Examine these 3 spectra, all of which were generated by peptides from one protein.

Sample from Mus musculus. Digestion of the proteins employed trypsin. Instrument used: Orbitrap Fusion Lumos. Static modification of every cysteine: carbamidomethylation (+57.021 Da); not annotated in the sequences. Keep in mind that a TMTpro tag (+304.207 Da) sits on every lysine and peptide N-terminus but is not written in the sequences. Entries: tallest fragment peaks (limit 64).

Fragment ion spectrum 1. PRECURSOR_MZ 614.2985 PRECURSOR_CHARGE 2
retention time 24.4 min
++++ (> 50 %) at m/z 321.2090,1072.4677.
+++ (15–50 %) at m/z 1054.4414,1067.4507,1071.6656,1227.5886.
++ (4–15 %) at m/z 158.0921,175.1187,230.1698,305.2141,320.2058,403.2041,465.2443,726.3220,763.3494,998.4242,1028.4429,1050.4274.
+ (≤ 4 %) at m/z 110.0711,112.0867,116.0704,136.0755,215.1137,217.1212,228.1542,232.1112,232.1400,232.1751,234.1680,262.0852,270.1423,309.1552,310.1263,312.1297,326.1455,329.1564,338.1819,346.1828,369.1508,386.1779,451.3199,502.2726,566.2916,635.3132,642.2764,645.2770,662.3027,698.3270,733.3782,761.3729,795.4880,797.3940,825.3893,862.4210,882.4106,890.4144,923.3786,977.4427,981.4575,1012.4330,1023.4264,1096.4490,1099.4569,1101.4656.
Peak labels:
175.1187: y1
232.1400: y2
346.1828: y3
403.2041: y4
502.2726: y5
662.3027: y6
763.3494: y7
465.2443: b1
566.2916: b2
726.3220: b3
825.3893: b4
882.4106: b5
158.0921: y1-NH3
215.1137: y2-NH3
329.1564: y3-NH3
386.1779: y4-NH3
645.2770: y6-NH3
698.3270: a3
797.3940: a4
1227.5886: p
112.0867: imm(R-NH3)
305.2141: intact tag
Rank 1: CTCVGNGR (firm, 99%)

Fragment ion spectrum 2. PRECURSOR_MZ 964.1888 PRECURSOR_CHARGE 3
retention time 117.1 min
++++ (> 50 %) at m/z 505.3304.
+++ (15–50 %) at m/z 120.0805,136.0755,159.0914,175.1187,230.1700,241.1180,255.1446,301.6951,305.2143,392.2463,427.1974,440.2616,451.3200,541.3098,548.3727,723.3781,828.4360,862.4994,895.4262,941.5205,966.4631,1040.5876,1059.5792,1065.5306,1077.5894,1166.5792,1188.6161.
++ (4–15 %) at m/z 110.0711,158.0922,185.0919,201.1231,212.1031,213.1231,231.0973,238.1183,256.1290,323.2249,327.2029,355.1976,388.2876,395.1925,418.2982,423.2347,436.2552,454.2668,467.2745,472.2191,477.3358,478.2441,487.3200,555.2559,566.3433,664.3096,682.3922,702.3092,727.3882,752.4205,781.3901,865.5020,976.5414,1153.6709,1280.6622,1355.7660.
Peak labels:
175.1187: y1
440.2616: y4
541.3098: y5
727.3882: y6
828.4360: y7
941.5205: y8
1040.5876: y9
1153.6709: y10
1355.7660: y12
392.2463: b1
505.3304: b2
862.4994: b5
976.5414: b6
1077.5894: b7
158.0922: y1-NH3
255.1446: y2-NH3
423.2347: y4-NH3
487.3200: b2-H2O
1059.5792: b7-H2O
1188.6161: b8-H2O
477.3358: a2
201.1231: int(VT)
231.0973: int(TE)
472.2191: int(PPYN)
702.3092: int(PPYNTE)
136.0755: imm(Y)
159.0914: imm(W)
305.2143: intact tag
Rank 1: SIPPYNTEVTETTIVITWTPAPR (firm, 99%)

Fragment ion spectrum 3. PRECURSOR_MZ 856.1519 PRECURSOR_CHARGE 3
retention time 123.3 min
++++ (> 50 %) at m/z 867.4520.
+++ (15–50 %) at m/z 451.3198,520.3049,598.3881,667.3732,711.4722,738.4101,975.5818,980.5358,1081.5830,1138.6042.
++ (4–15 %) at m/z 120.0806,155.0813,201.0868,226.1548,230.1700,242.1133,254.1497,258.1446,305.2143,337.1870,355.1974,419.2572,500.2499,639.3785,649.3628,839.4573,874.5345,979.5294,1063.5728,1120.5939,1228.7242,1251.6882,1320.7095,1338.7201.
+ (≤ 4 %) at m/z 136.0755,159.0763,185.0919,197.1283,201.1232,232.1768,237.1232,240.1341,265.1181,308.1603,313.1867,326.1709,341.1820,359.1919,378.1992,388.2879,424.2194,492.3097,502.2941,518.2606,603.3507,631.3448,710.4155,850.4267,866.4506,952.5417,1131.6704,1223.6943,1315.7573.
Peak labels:
451.3198: y1
598.3881: y2
711.4722: y3
874.5345: y4
975.5818: y5
1131.6704: y7
1228.7242: y8
1315.7573: y9
419.2572: b1
520.3049: b2
667.3732: b3
738.4101: b4
867.4520: b5
980.5358: b6
1081.5830: b7
1138.6042: b8
1251.6882: b9
1338.7201: b10
502.2941: b2-H2O
649.3628: b3-H2O
850.4267: b5-NH3
1063.5728: b7-H2O
1120.5939: b8-H2O
1320.7095: b10-H2O
492.3097: a2
639.3785: a3
710.4155: a4
839.4573: a5
952.5417: a6
1223.6943: a9
155.0813: int(PG)
159.0763: int(TG)
185.0919: int(SP)
201.0868: int(AE)
201.1232: int(LS)
237.1232: int(TY-CO)
240.1341: int(GLS-H2O)
242.1133: int(SPG)
254.1497: int(PGV)
258.1446: int(GLS)
265.1181: int(TY)
341.1820: int(SPGV)
355.1974: int(GLSP)
359.1919: int(TGLS)
378.1992: int(TYL)
424.2194: int(YLF)
518.2606: int(PGVTY)
631.3448: int(PGVTYL)
120.0806: imm(F)
136.0755: imm(Y)
305.2143: intact tag
Rank 1: NTFAEITGLSPGVTYLFK (firm, 99%)

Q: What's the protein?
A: Fibronectin (Fn1, P11276).